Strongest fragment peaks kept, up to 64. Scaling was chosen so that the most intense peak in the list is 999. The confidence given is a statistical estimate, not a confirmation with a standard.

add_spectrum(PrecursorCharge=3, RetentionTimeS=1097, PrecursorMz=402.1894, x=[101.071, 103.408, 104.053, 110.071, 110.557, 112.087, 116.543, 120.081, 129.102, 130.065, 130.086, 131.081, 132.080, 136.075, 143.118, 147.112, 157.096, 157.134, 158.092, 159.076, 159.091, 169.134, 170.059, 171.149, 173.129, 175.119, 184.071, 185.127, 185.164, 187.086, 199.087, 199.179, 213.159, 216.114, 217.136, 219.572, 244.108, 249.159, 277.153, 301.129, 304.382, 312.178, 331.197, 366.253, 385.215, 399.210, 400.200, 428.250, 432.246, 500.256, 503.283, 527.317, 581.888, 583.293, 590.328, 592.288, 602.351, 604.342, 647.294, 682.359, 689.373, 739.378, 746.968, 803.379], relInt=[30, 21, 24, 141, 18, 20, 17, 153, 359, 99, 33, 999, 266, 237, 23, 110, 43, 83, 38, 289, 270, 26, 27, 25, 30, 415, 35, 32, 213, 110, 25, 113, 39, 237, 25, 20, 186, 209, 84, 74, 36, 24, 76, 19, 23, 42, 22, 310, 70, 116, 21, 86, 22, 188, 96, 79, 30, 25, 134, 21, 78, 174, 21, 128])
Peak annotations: 175.119: y1, 312.178: y2, 399.210: y3, 500.256: y4, 647.294: y5, 803.379: y7, 159.076: b2, 158.092: y1-17, 583.293: y5-64, 682.359: y6-64, 739.378: y7-64, 131.081: a2, 301.129: GWG internal, 400.200: GWGV internal, 104.053: immonium M, 110.071: immonium H, 112.087: immonium R-17, 159.091: immonium W
Candidate: SAGWGVM[Oxidation]TSHR, 0.99
Formula: C50H77N17O16S
Precursor mass error: +0.7 ppm
Explained intensity: 44%
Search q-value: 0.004
Observed mass: 1203.546 Da
Order not fixed by the main ion series: S1-A2, G3-W4, G5-V6

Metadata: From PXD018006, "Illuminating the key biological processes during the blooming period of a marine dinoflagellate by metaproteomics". This sample is of Prorocentrum donghaiense origin. Experimental condition: material: cells (field phytoplankton); setting: coastal sea, dinoflagellate bloom area; extract: tryptic peptides, high-pH reversed-phase fraction. The digest was prepared with trypsin. Spectra were acquired by HCD fragmentation; the instrument was Q Exactive HF.